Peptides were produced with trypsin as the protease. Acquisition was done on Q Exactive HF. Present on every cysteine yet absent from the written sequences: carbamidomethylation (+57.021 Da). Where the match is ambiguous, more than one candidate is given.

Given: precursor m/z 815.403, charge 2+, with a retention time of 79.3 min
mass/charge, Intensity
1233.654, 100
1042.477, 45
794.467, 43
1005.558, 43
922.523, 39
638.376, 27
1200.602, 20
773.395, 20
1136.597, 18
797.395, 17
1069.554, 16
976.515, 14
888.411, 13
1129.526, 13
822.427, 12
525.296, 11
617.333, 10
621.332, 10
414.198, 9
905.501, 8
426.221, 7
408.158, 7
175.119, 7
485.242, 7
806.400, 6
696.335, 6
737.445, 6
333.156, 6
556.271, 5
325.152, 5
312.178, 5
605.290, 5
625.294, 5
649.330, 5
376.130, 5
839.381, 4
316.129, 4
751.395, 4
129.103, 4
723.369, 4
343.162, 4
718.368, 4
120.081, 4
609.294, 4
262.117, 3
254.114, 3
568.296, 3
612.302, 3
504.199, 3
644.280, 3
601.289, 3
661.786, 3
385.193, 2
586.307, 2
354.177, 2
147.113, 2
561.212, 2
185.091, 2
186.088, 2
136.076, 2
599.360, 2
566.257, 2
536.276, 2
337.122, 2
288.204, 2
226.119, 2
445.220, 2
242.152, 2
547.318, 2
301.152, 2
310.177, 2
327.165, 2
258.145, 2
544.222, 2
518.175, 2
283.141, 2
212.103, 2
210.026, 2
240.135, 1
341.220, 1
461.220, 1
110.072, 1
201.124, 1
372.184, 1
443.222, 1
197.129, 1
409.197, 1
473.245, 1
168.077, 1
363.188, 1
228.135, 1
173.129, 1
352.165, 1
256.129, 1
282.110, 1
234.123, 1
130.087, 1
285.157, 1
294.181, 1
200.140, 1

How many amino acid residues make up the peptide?
Residue count: 14.

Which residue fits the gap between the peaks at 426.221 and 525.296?
The gap amounts to 99.075; the matching residue is valine (V) at residue mass 99.068.

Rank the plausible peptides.
QGFPMM(ox)QGVLVNHR
Posterior probability: 99%
Alternative assignments: none

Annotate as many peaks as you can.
{"y1 +R": 175.119, "y2 +H": 312.178, "y3 +N": 426.221, "y4 +V": 525.296, "y5 +L": 638.376, "y6 +V": 737.445, "y7 +G": 794.467, "y8 +Q": 922.523, "y9 +M(ox)": 1069.554, "y10 +M": 1200.602, "y11(2+) +P": 649.330, "b2 +QG": 186.088, "b3 +F": 333.156, "y3-17": 409.197, "y8-17": 905.501, "y9-64": 1005.558, "y10-64": 1136.597, "y11-64": 1233.654, "y11-64(2+)": 617.333, "b2-18": 168.077, "b3-17": 316.129, "b5-17": 544.222, "parent-18(2+)": 806.400, "internal QGV": 285.157, "internal PMM(ox)Q": 504.199, "imm. H": 110.072, "imm. F": 120.081}